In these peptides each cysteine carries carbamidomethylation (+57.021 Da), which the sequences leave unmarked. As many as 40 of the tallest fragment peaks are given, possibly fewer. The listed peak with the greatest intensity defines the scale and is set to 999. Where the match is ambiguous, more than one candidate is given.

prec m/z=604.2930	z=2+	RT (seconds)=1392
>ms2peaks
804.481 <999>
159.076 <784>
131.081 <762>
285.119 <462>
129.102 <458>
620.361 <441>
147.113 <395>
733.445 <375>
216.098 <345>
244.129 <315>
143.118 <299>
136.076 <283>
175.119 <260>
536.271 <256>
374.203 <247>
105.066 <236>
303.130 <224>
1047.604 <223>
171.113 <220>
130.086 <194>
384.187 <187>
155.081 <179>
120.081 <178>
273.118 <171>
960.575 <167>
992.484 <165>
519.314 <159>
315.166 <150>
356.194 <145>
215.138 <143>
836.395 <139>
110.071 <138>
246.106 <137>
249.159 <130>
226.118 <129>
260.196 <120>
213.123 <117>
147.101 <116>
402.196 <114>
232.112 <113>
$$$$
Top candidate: SQGVWNPYEK
Match probability: 98%
Not ruled out: none in contention
Theoretical neutral mass: 1206.5669 Da; Precursor mass error: +3.7 ppm; Share of listed intensity explained: 23%; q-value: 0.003; Observed mass: 1206.571 Da
Peak annotations: 129.102 (y1-H2O); 130.086 (y1-NH3); 136.076 (immonium Y); 147.113 (y1); 216.098 (b2); 273.118 (b3); 536.271 (y4); 836.395 (y6); 992.484 (y8)

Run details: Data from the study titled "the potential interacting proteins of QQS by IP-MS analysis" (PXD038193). organism=Arabidopsis thaliana. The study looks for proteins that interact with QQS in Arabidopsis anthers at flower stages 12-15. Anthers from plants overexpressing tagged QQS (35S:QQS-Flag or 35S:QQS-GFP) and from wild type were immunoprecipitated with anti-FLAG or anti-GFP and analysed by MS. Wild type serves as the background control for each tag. Conditions of this sample: material: anthers; time: flower stage 12-15; genotype: wild type; extract: anti-FLAG immunoprecipitation. Digestion of the proteins employed trypsin. Tandem mass spectra were obtained on LTQ by means of HCD fragmentation.